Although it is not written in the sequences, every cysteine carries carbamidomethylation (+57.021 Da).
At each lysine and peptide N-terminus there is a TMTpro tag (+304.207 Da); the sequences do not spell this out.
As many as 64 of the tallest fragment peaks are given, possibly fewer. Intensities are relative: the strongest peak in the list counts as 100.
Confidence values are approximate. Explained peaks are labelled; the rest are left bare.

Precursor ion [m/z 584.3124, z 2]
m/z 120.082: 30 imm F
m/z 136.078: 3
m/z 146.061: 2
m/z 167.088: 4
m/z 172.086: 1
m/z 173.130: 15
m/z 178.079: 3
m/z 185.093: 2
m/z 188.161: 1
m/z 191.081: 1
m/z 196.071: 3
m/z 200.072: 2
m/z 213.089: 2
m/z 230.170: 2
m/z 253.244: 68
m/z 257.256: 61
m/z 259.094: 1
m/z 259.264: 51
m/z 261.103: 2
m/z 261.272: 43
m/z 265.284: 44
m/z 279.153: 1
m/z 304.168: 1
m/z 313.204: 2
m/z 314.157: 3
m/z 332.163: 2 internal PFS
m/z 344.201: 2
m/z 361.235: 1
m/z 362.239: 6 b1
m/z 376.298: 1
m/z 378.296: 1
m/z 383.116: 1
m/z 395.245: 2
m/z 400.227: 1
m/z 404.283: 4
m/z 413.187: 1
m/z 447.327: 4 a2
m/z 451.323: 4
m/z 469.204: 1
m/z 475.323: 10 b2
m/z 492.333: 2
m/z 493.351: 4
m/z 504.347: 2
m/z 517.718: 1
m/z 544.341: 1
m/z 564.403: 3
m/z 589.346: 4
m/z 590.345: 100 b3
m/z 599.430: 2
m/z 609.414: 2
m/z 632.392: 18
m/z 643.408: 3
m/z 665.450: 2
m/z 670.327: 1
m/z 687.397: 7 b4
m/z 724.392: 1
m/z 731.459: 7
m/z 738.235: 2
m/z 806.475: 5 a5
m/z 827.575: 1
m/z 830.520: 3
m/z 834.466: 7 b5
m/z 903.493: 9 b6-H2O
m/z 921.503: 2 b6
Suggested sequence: GIDPFSLD
Match confidence: 95%
Alternative assignments: -
Mods: only the fixed ones
Formula: C47[13C]7H83N9[15N]2O17
Calculated mass: 1166.6144 Da
Precursor error: -3.5 ppm
Explained intensity: 31%
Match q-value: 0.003
Observed mass: 1166.610 Da

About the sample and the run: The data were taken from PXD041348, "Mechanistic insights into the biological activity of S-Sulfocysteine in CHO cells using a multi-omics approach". The sample was taken from Cricetulus griseus. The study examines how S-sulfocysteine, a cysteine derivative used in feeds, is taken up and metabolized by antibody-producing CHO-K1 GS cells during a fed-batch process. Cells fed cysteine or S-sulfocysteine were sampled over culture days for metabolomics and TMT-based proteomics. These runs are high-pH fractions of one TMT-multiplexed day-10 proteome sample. Sample conditions: run type: fraction series; strain: CHO-K1 GS; material: cells; extract: tryptic peptides, high pH reversed-phase fraction; fraction: fraction 2. Proteins were subjected to digestion with trypsin. The instrument was timsTOF Pro.